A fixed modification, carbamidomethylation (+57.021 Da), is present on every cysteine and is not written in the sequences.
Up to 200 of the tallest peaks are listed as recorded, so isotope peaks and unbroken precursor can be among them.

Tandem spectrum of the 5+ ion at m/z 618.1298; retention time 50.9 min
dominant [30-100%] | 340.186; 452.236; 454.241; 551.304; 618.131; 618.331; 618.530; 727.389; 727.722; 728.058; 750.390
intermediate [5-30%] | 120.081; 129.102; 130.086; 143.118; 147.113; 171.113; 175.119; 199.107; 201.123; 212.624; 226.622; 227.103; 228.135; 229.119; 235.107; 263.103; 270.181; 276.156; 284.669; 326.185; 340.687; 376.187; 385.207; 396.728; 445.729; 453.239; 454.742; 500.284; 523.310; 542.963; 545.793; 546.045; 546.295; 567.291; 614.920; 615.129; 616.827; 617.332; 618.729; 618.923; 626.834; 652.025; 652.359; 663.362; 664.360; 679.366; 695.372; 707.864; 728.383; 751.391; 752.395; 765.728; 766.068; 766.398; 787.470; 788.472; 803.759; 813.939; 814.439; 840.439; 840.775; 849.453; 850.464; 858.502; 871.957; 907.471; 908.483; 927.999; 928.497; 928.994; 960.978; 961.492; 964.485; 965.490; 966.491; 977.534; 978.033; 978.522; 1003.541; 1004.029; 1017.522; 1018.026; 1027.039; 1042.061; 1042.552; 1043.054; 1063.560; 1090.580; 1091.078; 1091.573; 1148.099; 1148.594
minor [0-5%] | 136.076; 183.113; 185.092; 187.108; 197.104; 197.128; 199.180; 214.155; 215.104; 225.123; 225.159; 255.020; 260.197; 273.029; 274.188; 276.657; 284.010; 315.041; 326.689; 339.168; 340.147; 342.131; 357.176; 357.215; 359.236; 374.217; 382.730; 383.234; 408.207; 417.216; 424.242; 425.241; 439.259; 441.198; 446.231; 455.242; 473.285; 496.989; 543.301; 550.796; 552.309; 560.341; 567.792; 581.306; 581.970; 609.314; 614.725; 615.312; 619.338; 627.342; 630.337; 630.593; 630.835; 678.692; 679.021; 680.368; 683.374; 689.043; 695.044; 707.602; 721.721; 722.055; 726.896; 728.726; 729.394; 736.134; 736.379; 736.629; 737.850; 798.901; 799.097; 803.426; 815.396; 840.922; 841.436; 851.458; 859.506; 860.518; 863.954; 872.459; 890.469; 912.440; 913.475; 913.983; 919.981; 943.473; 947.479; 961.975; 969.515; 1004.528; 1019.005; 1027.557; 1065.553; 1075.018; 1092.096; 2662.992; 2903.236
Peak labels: y1 +K (147.113); y2 +I (260.197); y8²⁺ (550.796); y9²⁺ +E (615.312); y11³⁺ +LR (500.284); y12²⁺ +Q (813.939); y12³⁺ (542.963); y13³⁺ +D (581.306); y14²⁺ +I (927.999); y15²⁺ +V (977.534); y15³⁺ (652.025); y16²⁺ +E (1042.061); y16³⁺ (695.044); y17²⁺ +P (1090.580); y17³⁺ (727.389); y18²⁺ +D (1148.099); y18³⁺ (765.728); y19³⁺ +I (803.426); b4 (452.236); b4²⁺ (226.622); b5 +V (551.304); b5²⁺ (276.156); b6 +Q (679.366); b6²⁺ (340.186); b7²⁺ +I (396.728); b8 +D (907.471); b8²⁺ (454.241); b10²⁺ +PE (567.291); b15²⁺ (851.458); y1-H2O (129.102); y1-NH3 (130.086); y3-NH3 (357.215); b2-NH3 (197.104); b8-NH3²⁺ (445.729); a4 (424.242); a5 (523.310); precursor-NH3⁵⁺ (614.725); precursor⁵⁺ (618.131); internal-PE-CO (199.107); internal-ID-CO (201.123); internal-PE (227.103); internal-VQ (228.135); internal-ID (229.119); internal-DPE (342.131); internal-QID (357.176); internal-PEVI (439.259); internal-DPEV (441.198); imm. F (120.081); imm. Y (136.076); b5²⁺ isotope (276.657); b6²⁺ isotope (340.687); b8-NH3²⁺ isotope (446.231); b4 isotope (453.239); b8²⁺ isotope (454.742); b8²⁺ 2nd isotope (455.242); y12³⁺ isotope (543.301); b5 isotope (552.309); b10²⁺ isotope (567.792); precursor⁵⁺ isotope (618.331); precursor⁵⁺ 2nd isotope (618.530); precursor⁵⁺ 3rd isotope (618.729); y15³⁺ isotope (652.359); b6 isotope (680.368); y17³⁺ isotope (727.722); y17³⁺ 2nd isotope (728.058); y18³⁺ isotope (766.068); y18³⁺ 2nd isotope (766.398); y12²⁺ isotope (814.439); y14²⁺ isotope (928.497); y14²⁺ 2nd isotope (928.994); y15²⁺ isotope (978.033); y17²⁺ isotope (1091.078); y17²⁺ 2nd isotope (1091.573); y18²⁺ isotope (1148.594)
Interpretation: GRTHVQIDPEVIDQLREFYRPYNIK - 99%
Mods: none
Molecular formula: C139H216N40O40
Monoisotopic mass: 3085.6098 Da
Mass error: +0.9 ppm
Explained intensity: 61%
From protein: Heparan sulfate glucosamine 3-O-sulfotransferase 2 (HS3ST2, Q9Y278)
Organism: Homo sapiens
Order not fixed by the main ion series: G1-H4, F18-N23

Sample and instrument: The sample material stems from Homo sapiens. Enzyme: trypsin. The experiment used HCD for fragmentation.